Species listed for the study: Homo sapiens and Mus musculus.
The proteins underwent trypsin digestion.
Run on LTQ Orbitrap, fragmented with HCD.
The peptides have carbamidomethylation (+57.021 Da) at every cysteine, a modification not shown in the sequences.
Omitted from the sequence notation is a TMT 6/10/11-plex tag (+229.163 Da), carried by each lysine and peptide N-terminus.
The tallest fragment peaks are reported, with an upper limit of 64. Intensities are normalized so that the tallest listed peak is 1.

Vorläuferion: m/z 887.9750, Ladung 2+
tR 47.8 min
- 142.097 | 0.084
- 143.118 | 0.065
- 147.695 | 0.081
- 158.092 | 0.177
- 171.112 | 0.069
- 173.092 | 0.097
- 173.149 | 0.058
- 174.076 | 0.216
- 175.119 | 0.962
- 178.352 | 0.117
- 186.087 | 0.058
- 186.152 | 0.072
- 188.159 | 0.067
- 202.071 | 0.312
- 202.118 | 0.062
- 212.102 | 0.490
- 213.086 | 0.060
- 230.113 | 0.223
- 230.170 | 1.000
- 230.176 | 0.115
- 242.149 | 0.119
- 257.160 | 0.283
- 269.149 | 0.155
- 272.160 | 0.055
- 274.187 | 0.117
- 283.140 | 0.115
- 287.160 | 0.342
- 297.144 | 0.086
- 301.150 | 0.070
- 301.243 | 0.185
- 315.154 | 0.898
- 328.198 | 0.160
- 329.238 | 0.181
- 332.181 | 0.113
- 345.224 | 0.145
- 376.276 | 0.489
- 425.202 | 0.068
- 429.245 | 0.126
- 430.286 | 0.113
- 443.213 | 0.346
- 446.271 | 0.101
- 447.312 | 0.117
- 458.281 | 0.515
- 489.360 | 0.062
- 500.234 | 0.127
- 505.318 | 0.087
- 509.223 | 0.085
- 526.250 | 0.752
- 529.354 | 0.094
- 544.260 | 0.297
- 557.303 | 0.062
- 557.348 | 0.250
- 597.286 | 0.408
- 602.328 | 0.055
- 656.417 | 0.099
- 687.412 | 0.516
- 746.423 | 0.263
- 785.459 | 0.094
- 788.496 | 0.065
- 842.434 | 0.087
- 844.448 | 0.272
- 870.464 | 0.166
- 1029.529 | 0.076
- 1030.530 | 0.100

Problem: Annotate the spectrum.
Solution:
- 230.170: whole tag
- 301.243: a1
- 329.238: b1
- 376.276: y1
- 430.286: a2
- 458.281: b2
- 505.318: y2
- 529.354: a3
- 557.348: b3
- 656.417: b4
- 746.423: y5
- 785.459: b5
- 1029.529: b7

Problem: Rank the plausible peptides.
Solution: VEVVEEDGPSEK
Conf.: 0.99

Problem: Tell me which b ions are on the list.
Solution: b1, b2, b3, b4, b5 and b7.

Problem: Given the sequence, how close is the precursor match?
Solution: Calculated m/z: 887.9774; error: -2.7 ppm.

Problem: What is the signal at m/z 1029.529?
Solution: The peak at m/z 1029.529 is b7: the first 7 residues (VEVVEED), charge 1+.

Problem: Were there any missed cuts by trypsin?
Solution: Zero.